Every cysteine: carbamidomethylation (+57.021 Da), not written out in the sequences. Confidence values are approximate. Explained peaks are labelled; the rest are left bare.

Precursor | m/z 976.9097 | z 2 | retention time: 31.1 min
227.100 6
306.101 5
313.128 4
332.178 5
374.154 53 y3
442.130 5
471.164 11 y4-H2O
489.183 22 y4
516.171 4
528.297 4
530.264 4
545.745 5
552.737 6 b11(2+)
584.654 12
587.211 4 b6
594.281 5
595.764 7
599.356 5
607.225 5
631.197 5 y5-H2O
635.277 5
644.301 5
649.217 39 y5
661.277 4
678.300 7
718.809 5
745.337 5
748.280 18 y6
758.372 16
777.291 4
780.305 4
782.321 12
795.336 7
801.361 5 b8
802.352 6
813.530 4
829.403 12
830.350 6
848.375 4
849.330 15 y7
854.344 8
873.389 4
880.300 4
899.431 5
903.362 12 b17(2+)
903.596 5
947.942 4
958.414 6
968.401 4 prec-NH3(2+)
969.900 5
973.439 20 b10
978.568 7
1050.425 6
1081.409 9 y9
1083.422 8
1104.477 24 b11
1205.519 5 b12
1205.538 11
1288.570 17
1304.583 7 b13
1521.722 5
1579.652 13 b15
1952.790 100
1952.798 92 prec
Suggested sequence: GGYHGDTLATMTVCDPEE (confidence 90%)
Chemical formula: C80H121N21O32S2; Calculated monoisotopic mass: 1951.7928 Da; Explained intensity: 49%; Cleavages seen: 10 of 17; Neutral mass: 1951.805 Da; Order taken from the database: G1-D6, T7-L8, P16-E17

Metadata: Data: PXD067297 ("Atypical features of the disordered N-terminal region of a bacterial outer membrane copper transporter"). Taxon: Caulobacter vibrioides NA1000. Recorded for this sample: strain: NA1000; medium: PYE. Proteolysis: trypsin. The mass spectrometer used for acquisition was timsTOF Pro.